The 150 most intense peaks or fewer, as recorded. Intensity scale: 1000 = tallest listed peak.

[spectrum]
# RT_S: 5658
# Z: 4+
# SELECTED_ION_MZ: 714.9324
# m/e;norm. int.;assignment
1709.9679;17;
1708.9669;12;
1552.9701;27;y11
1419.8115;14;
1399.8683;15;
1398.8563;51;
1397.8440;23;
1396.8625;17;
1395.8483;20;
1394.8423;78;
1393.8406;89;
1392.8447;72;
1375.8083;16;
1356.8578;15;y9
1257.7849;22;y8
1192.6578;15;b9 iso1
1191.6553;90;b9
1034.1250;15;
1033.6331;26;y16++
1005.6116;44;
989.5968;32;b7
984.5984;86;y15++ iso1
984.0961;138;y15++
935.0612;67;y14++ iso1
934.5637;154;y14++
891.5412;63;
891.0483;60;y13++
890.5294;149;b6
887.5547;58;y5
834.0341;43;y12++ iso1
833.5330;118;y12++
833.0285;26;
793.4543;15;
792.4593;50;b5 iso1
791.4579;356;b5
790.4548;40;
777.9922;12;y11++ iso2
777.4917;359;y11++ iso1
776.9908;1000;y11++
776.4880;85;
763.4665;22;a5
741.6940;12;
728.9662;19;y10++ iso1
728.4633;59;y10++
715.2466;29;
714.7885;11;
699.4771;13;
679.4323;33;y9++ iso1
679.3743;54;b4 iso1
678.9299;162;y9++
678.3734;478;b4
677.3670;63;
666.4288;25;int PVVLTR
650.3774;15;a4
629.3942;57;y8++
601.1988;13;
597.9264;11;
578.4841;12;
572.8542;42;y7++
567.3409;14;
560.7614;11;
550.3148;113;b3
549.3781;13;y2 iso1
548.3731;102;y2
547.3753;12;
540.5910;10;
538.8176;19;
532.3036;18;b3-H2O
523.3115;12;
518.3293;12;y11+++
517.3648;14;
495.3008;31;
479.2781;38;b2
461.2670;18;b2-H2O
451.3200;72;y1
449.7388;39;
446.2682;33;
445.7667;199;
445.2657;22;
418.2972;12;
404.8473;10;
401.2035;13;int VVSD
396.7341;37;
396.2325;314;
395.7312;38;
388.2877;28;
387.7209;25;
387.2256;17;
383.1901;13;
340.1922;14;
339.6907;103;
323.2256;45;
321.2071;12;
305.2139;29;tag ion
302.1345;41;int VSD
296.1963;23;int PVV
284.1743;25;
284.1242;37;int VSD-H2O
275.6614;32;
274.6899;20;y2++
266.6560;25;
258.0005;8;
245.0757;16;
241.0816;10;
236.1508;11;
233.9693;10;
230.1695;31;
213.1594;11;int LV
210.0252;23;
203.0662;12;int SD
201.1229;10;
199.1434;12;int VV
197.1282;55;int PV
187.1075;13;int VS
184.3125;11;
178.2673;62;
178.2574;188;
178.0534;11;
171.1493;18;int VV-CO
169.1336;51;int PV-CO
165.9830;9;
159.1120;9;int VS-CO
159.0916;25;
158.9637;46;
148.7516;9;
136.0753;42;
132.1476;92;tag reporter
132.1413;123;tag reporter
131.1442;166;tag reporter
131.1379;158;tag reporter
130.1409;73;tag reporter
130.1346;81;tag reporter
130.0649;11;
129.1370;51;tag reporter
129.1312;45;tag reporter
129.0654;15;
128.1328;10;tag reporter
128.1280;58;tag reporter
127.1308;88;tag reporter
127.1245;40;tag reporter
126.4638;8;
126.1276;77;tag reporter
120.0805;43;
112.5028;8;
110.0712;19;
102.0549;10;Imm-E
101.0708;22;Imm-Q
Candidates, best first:
#1 (tmtpro)-SSAQLVVSDIPVVLTRPLEPK(tmtpro) (confident, 99%)
Calculated mass: 2855.6981 Da
Mass error: +0.8 ppm
Intensity explained: 68%
Bond coverage: 16 of 20
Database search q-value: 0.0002
Organism: Mus musculus
Measured neutral mass: 2855.700 Da
Stretches of unproven order: S1-S2, T15-R16, P17-E19

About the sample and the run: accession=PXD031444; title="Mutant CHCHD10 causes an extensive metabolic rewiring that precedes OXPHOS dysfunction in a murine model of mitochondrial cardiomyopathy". Sampled organism(s): Mus musculus. Sample conditions: material: heart. Digest: trypsin. Fragment spectra were generated by HCD and measured on Orbitrap Fusion Lumos.